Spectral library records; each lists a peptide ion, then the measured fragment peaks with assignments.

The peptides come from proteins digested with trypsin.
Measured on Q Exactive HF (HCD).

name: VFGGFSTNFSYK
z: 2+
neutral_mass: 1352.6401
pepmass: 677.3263
ions:
  - [120.081, 1.000, "imm. F"]
  - [123.059, 0.026]
  - [129.066, 0.023]
  - [129.102, 0.076, "y1-H2O"]
  - [130.086, 0.031, "y1-NH3"]
  - [136.076, 0.085, "imm. Y"]
  - [147.113, 0.065, "y1"]
  - [159.091, 0.018]
  - [169.133, 0.013]
  - [173.128, 0.013]
  - [175.119, 0.035]
  - [177.102, 0.046, "internal FG-CO"]
  - [201.123, 0.018]
  - [205.097, 0.067, "internal FG"]
  - [219.149, 0.561, "a2"]
  - [228.133, 0.013]
  - [233.130, 0.014]
  - [234.123, 0.017, "internal NF-CO"]
  - [235.107, 0.021, "internal FS"]
  - [240.097, 0.022]
  - [247.144, 0.134, "b2"]
  - [262.118, 0.099, "internal NF"]
  - [276.133, 0.019]
  - [304.166, 0.034, "b3"]
  - [310.176, 0.042, "y2"]
  - [331.139, 0.017]
  - [333.195, 0.014]
  - [361.188, 0.022, "b4"]
  - [381.192, 0.046]
  - [397.208, 0.081, "y3"]
  - [409.185, 0.013, "internal FGGF"]
  - [432.187, 0.018]
  - [450.198, 0.023, "internal FSTN"]
  - [480.264, 0.018]
  - [519.216, 0.013]
  - [529.201, 0.013]
  - [544.276, 0.076, "y4"]
  - [641.286, 0.013]
  - [658.321, 0.070, "y5"]
  - [694.285, 0.015]
  - [711.306, 0.027]
  - [719.390, 0.015]
  - [720.395, 0.023]
  - [721.393, 0.024]
  - [730.453, 0.013]
  - [759.366, 0.091, "y6"]
  - [776.426, 0.015]
  - [780.328, 0.012]
  - [798.339, 0.013]
  - [828.389, 0.017, "y7-H2O"]
  - [829.359, 0.013]
  - [846.399, 0.228, "y7"]
  - [851.382, 0.018]
  - [966.407, 0.071]
  - [990.520, 0.014]
  - [991.523, 0.025]
  - [993.465, 0.077, "y8"]
  - [1029.598, 0.018]
  - [1050.488, 0.116, "y9"]
  - [1079.492, 0.016]
  - [1089.500, 0.034, "y10-H2O"]
  - [1090.489, 0.039, "y10-NH3"]
  - [1107.508, 0.559, "y10"]
  - [1254.578, 0.091, "y11"]
Assignment confidence: secure

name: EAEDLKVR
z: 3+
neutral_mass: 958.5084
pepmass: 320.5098
ions:
  - [120.081, 1.000]
  - [129.102, 0.715]
  - [130.050, 0.035]
  - [130.086, 0.097]
  - [136.076, 0.160]
  - [143.118, 0.376]
  - [147.113, 0.150]
  - [155.081, 0.401]
  - [158.092, 0.062, "y1-NH3"]
  - [165.102, 0.052]
  - [171.113, 0.036]
  - [173.093, 0.075, "a2"]
  - [173.129, 0.066]
  - [175.119, 0.504, "y1"]
  - [183.077, 0.111, "b2-H2O"]
  - [183.113, 0.043]
  - [187.108, 0.036]
  - [193.131, 0.034, "y3-NH3^2+"]
  - [199.071, 0.054]
  - [201.087, 0.049, "b2"]
  - [201.123, 0.102]
  - [201.646, 0.037, "y3^2+"]
  - [212.103, 0.046]
  - [226.119, 0.040]
  - [227.066, 0.035]
  - [228.695, 0.041]
  - [239.148, 0.045]
  - [240.098, 0.034]
  - [244.129, 0.034]
  - [245.076, 0.047]
  - [257.160, 0.043, "y2-NH3"]
  - [258.187, 0.316, "y4^2+"]
  - [262.140, 0.039]
  - [267.110, 0.034]
  - [274.187, 0.631, "y2"]
  - [277.164, 0.160]
  - [288.203, 0.059]
  - [292.177, 0.035]
  - [303.177, 0.157]
  - [305.084, 0.037]
  - [315.699, 0.118, "y5^2+"]
  - [316.116, 0.035, "internal AED"]
  - [332.679, 0.051]
  - [371.216, 0.455, "y6-H2O^2+"]
  - [373.256, 0.126]
  - [378.142, 0.068]
  - [380.224, 0.113, "y6^2+"]
  - [386.206, 0.050]
  - [388.199, 0.044]
  - [390.198, 0.098]
  - [394.715, 0.107]
  - [396.709, 0.091]
  - [397.203, 0.231]
  - [402.282, 0.358, "y3"]
  - [415.741, 0.071, "y7^2+"]
  - [416.177, 0.103]
  - [416.259, 0.165]
  - [470.273, 0.244]
  - [515.370, 0.094, "y4"]
  - [545.306, 0.090]
  - [553.319, 0.105]
  - [586.284, 0.070]
  - [630.390, 0.089, "y5"]
  - [660.330, 0.180]
Assignment confidence: secure